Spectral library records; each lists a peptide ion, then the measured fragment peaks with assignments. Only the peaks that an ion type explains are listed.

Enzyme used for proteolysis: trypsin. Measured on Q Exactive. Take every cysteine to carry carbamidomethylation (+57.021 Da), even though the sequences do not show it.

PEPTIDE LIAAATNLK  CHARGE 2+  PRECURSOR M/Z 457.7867
ion 84.0817: 7 <immonium K-NH3>
ion 86.0973: 100 <immonium L/I>
ion 129.1029: 9 <y1-H2O>
ion 130.0871: 3 <y1-NH3>
ion 143.0824: 3 <int AA>
ion 145.0977: 5 <int AT-CO>
ion 147.1134: 7 <y1>
ion 173.0931: 4 <int AT>
ion 199.1814: 49 <a2>
ion 227.1765: 15 <b2>
ion 374.2417: 4 <y3>
ion 475.2863: 4 <y4>
ion 546.3280: 5 <y5>
ion 617.3644: 8 <y6>
ion 688.4022: 30 <y7>
Probability correct: 0.99

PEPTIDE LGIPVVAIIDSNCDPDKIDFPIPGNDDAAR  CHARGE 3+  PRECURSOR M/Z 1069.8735
ion 284.1977: 8 <b3>
ion 296.1974: 33 <int PVV>
ion 317.1938: 13 <y3>
ion 367.2346: 48 <int GIPV>
ion 408.1837: 9 <y8++>
ion 432.2213: 10 <y4>
ion 452.3244: 10 <a5>
ion 480.3188: 33 <b5>
ion 593.4051: 8 <int PVVAII>
ion 650.4256: 11 <b7>
ion 815.3655: 100 <y8>
ion 870.9369: 12 <y16++>
ion 871.4358: 15 <y16++ iso1>
ion 928.4504: 9 <y9>
ion 1025.5034: 59 <y10>
ion 1109.0015: 20 <y20++>
ion 1166.5156: 28 <y21++>
ion 1172.5720: 42 <y11>
ion 1223.0626: 39 <y22++>
ion 1279.6060: 28 <y23++>
ion 1287.6051: 24 <y12>
ion 1315.1241: 44 <y24++>
ion 1364.6564: 27 <y25++>
ion 1400.6858: 9 <y13>
ion 1414.1903: 7 <y26++>
ion 1462.7140: 30 <y27++>
ion 1740.8607: 22 <y16>
Probability correct: 0.99